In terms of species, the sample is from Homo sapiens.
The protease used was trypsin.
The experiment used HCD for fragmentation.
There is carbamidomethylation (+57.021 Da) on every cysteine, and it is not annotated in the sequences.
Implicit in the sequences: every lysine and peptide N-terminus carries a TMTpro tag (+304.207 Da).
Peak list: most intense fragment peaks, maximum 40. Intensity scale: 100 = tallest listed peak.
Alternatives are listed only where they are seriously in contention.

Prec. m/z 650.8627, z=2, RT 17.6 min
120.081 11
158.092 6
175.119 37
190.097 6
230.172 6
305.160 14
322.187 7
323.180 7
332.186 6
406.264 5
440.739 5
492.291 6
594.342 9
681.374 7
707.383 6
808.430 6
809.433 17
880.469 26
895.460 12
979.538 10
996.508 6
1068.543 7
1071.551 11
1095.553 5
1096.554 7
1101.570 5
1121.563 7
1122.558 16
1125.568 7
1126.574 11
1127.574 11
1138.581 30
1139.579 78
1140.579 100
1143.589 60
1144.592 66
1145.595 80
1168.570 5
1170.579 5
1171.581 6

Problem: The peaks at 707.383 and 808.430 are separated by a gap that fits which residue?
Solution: The two peaks differ by 101.047; this matches threonine (T), residue mass 101.048.

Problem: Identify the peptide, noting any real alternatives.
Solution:
#1 TSTSQAVFR - almost certain

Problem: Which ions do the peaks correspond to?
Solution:
y1: 175.12
b6: 880.47
b5: 809.43
y2-NH3: 305.16
y8: 895.46
Imm-F: 120.08
b7: 979.54
b3: 594.34
y2: 322.19
b4: 681.37
y4: 492.29
y6: 707.38
y1-NH3: 158.09
y7: 808.43
b1: 406.26

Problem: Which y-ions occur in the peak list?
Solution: y1, y2, y4, y6, y7 and y8.

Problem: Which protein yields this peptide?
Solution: Aspartate--tRNA ligase, cytoplasmic (DARS1, P14868), residues 189 to 197.

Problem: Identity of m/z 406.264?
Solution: Ion: b1. m/z: 406.264. Corresponds to the first residue (T), charge 1+.